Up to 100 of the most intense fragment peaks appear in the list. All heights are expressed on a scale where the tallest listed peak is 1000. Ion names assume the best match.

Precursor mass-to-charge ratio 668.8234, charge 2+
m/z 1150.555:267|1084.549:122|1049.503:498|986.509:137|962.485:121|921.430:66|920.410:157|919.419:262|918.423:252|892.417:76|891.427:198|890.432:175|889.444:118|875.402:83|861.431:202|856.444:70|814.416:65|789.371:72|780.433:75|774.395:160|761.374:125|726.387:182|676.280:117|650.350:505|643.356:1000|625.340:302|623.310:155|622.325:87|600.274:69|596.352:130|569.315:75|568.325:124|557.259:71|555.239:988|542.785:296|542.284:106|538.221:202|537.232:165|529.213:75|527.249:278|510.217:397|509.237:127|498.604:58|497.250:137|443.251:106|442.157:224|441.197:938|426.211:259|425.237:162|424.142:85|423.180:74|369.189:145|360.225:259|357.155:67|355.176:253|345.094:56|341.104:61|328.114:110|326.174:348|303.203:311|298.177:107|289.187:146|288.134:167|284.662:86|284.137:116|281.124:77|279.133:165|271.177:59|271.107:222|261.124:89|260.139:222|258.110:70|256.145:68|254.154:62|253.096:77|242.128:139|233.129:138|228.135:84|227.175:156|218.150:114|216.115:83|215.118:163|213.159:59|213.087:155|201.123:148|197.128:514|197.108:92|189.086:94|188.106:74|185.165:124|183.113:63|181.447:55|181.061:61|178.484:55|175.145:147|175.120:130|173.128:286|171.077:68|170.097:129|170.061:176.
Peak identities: {"218.150": "y2 +AK", "289.187": "y3 +A", "360.225": "y4 +A", "643.356": "y6 +PW", "774.395": "y7 +M", "861.431": "y8 +S", "962.485": "y9 +T", "1049.503": "y10 +S", "1150.555": "y11 +T", "288.134": "b2 +WT", "201.123": "y2-NH3", "271.177": "y3-H2O", "357.155": "b3-H2O", "676.280": "b6-H2O", "260.139": "a2"}
First choice: WTSTSMPWAAAK
How sure: high, 99%
Mods: none | Elemental formula: C61H89N15O17S | Intensity explained: 20% | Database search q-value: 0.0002 | From protein: Isoaspartyl peptidase/L-asparaginase (ASRGL1, A0A8U0T3E7) | Protein positions: 278-289 | Precursor neutral mass: 1335.632 Da | Stretches of unproven order: P7-W8, A11-K12

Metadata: Species of origin: Mustela nigripes. The sample: material: semen (pooled by diet group); method: C18 nanoLC 60 min, Orbitrap Exploris 480, data-dependent acquisition. Proteolytic enzyme: trypsin.